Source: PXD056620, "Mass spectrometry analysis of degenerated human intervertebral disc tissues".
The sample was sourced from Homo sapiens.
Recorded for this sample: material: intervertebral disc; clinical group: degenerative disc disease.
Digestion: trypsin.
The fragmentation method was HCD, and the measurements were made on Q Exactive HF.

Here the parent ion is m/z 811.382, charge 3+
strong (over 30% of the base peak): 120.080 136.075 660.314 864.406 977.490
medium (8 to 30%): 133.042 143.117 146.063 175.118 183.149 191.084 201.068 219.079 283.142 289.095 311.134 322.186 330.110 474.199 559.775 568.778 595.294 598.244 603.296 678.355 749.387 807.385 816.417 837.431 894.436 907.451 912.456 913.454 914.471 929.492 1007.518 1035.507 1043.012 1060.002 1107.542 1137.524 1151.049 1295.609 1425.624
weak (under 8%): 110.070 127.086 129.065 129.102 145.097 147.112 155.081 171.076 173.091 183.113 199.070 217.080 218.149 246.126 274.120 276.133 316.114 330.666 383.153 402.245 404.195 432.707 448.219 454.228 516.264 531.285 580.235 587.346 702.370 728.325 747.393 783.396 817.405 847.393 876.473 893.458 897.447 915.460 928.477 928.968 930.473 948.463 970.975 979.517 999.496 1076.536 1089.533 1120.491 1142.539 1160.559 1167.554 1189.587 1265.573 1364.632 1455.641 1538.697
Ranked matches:
1. MSESGFK[Methyl]LLC[Carbamidomethyl]QC[Carbamidomethyl]LGFGSGHFR (confidence 0.90)
PTMs: methylation on K7, carbamidomethylation on C10 and carbamidomethylation on C12
Theoretical neutral mass: 2431.1235 Da
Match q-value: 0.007
Protein match: Fibronectin (FN1, P02751)
Protein positions: 2315-2335
Species: Homo sapiens
Annotation:
864.406  y8
120.080  imm. F
660.314  y6
977.490  y9
133.042  imm. C(cam)
807.385  y7
1137.524  y10
1007.518  b9
1043.012  y18++
191.084  a2
1151.049  y20++
175.118  y1
894.436  b8
219.079  b2
330.110  b3-H2O
1107.542  y19++
603.296  y5
1425.624  y12
201.068  b2-H2O
1295.609  b11
322.186  y2
289.095  int(C[Carbamidomethyl]Q)
516.264  y4
1167.554  b10
847.393  y8-NH3
897.447  y15++
110.070  imm. H
1265.573  y11
1142.539  y20-NH3++
246.126  int(LC[Carbamidomethyl]-CO)
404.195  y7++
217.080  int(SE)
999.496  y17++
274.120  int(LC[Carbamidomethyl])
1455.641  b12
432.707  y8++
330.666  y6++
970.975  y16++
728.325  b12++
199.070  int(SE-H2O)
1538.697  y13
1120.491  y10-NH3